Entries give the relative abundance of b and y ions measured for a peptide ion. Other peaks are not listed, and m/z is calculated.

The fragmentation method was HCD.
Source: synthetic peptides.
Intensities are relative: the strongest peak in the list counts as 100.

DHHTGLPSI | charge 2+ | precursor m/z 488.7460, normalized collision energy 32
mz:110.071 ab:14 id:H immonium; mz:132.102 ab:15 id:y1; mz:219.134 ab:21 id:y2; mz:253.093 ab:14 id:b2; mz:274.614 ab:3 id:b5++; mz:316.187 ab:70 id:y3;
mz:331.156 ab:7 id:b6++; mz:379.683 ab:8 id:b7++; mz:390.152 ab:20 id:b3; mz:423.199 ab:5 id:b8++; mz:491.200 ab:10 id:b4; mz:548.221 ab:35 id:b5;
mz:661.305 ab:100 id:b6; mz:724.399 ab:1 id:y7; mz:845.390 ab:6 id:b8

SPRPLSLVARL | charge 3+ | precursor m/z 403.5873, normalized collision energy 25
mz:219.627 ab:3 id:b4++; mz:229.658 ab:10 id:y4++; mz:276.169 ab:5 id:b5++; mz:286.200 ab:4 id:y5++; mz:288.203 ab:2 id:y2; mz:319.685 ab:10 id:b6++;
mz:341.193 ab:7 id:b3; mz:359.240 ab:60 id:y3; mz:376.227 ab:2 id:b7++; mz:438.246 ab:1 id:b4; mz:458.309 ab:100 id:y4; mz:512.835 ab:6 id:y9++;
mz:551.330 ab:22 id:b5; mz:561.361 ab:13 id:y10++; mz:571.393 ab:23 id:y5; mz:638.362 ab:55 id:b6; mz:658.425 ab:14 id:y6; mz:751.446 ab:30 id:b7

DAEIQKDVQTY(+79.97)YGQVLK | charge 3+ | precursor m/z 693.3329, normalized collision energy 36
mz:147.113 ab:44 id:y1; mz:187.071 ab:100 id:b2; mz:244.166 ab:10 id:y4++; mz:260.197 ab:42 id:y2; mz:316.114 ab:70 id:b3; mz:359.265 ab:20 id:y3;
mz:429.198 ab:9 id:b4; mz:487.324 ab:8 id:y4; mz:544.345 ab:42 id:y5; mz:707.409 ab:44 id:y6; mz:761.371 ab:13 id:y12++; mz:800.378 ab:32 id:b7;
mz:899.447 ab:15 id:b8; mz:950.438 ab:30 id:y7; mz:1051.486 ab:43 id:y8; mz:1278.613 ab:10 id:y10; mz:1393.640 ab:10 id:y11

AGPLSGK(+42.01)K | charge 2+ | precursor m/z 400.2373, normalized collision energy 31
mz:129.066 ab:6 id:b2; mz:147.113 ab:10 id:y1; mz:226.119 ab:14 id:b3; mz:317.218 ab:12 id:y2; mz:336.208 ab:49 id:y6++; mz:364.719 ab:4 id:y7++;
mz:374.240 ab:21 id:y3; mz:461.272 ab:100 id:y4; mz:574.356 ab:50 id:y5; mz:671.409 ab:10 id:y6; mz:728.430 ab:6 id:y7

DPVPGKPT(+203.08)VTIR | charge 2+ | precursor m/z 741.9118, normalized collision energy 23
mz:213.087 ab:3 id:b2; mz:312.155 ab:6 id:b3; mz:586.338 ab:59 id:y9++; mz:594.325 ab:1 id:b6; mz:635.872 ab:6 id:y10++; mz:684.398 ab:100 id:y11++;
mz:889.499 ab:7 id:y6; mz:1171.668 ab:17 id:y9

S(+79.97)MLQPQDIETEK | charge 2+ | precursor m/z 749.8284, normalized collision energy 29
mz:147.113 ab:4 id:y1; mz:299.046 ab:9 id:b2; mz:377.203 ab:4 id:y3; mz:412.130 ab:20 id:b3; mz:480.238 ab:7 id:y8++; mz:506.246 ab:7 id:y4;
mz:540.189 ab:2 id:b4; mz:544.267 ab:2 id:y9++; mz:619.330 ab:6 id:y5; mz:734.357 ab:4 id:y6; mz:862.415 ab:3 id:y7; mz:959.468 ab:100 id:y8;
mz:1087.527 ab:17 id:y9; mz:1200.611 ab:3 id:y10

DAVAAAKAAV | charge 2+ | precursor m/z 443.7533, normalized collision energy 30
mz:118.086 ab:10 id:y1; mz:187.071 ab:100 id:b2; mz:189.123 ab:4 id:y2; mz:260.160 ab:1 id:y3; mz:286.140 ab:56 id:b3; mz:301.187 ab:2 id:y7++;
mz:350.721 ab:8 id:y8++; mz:357.177 ab:13 id:b4; mz:388.255 ab:18 id:y4; mz:428.214 ab:5 id:b5; mz:459.293 ab:26 id:y5; mz:499.251 ab:3 id:b6;
mz:530.330 ab:51 id:y6; mz:601.367 ab:82 id:y7; mz:698.383 ab:4 id:b8; mz:700.435 ab:9 id:y8; mz:769.420 ab:4 id:b9

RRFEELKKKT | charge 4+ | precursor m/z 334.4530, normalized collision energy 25
mz:120.066 ab:16 id:y1; mz:248.160 ab:7 id:y2; mz:295.164 ab:23 id:b4++; mz:309.221 ab:31 id:y5++; mz:359.685 ab:100 id:b5++; mz:363.217 ab:18 id:b8+++;
mz:376.255 ab:13 id:y3; mz:405.916 ab:78 id:b9+++; mz:416.227 ab:18 id:b6++; mz:480.275 ab:25 id:b7++; mz:504.350 ab:6 id:y4; mz:544.322 ab:37 id:b8++